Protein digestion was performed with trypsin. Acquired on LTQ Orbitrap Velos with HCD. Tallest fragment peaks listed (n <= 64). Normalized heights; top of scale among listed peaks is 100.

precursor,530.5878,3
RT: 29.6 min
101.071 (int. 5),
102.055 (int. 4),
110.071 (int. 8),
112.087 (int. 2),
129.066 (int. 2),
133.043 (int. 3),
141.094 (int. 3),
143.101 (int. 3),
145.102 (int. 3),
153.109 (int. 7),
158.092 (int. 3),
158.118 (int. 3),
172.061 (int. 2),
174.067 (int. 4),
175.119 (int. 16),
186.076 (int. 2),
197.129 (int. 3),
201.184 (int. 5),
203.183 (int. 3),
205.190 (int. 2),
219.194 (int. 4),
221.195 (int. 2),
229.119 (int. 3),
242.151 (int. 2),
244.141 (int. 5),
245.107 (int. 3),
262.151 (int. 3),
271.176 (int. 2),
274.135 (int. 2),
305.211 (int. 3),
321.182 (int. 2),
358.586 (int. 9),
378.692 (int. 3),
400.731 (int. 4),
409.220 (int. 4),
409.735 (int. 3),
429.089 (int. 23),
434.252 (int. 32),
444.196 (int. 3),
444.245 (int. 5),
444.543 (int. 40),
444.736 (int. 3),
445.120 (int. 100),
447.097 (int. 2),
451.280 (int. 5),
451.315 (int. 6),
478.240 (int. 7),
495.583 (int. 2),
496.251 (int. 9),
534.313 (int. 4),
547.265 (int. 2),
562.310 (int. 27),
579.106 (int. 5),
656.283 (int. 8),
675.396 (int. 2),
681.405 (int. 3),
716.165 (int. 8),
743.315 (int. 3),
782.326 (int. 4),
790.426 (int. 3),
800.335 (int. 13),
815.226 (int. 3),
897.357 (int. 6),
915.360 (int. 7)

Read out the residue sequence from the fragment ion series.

A precursor at m/z 530.5878 with charge 3+ means a neutral mass of 1588.742 Da.

Series: y; read from: C-terminus; start: water plus a proton (19.018):
y1 175.119: +156.101 = R
y2 262.151: +87.032 = S
y3 409.220: +147.069 = F
y4 496.251: +87.031 = S
y5 656.283: +160.032 = C(+57.02)
y6 743.315: +87.032 = S
y7 800.335: +57.020 = G
y8 915.360: +115.025 = D
MH+ minus the last y ion: 674.39 = residues left unassigned

For the b series, read from the N-terminus and start from a proton (1.007):
b1 434.252: +433.245 = E with the terminal +304.21
b2 562.310: +128.058 = Q
b3 675.396: +113.086 = L/I
b4 790.426: +115.030 = D

The match is (itraq8)-EQLDGSC(cam)SFSR (calculated mass 1588.746 Da). The steps do not tell L from I, so the letters chosen there are not shown by the ladders.

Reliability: confident
Fragment assignments: 175.119 -> y1 | 262.151 -> y2 | 409.220 -> y3 | 496.251 -> y4 | 656.283 -> y5 | 743.315 -> y6 | 800.335 -> y7 | 915.360 -> y8 | 434.252 -> b1 | 562.310 -> b2 | 675.396 -> b3 | 790.426 -> b4 | 158.092 -> y1-NH3 | 244.141 -> y2-H2O | 478.240 -> y4-H2O | 782.326 -> y7-H2O | 897.357 -> y8-H2O | 101.071 -> Q immonium | 102.055 -> E immonium | 112.087 -> R-NH3 immonium | 133.043 -> C(cam) immonium | 305.211 -> cleaved tag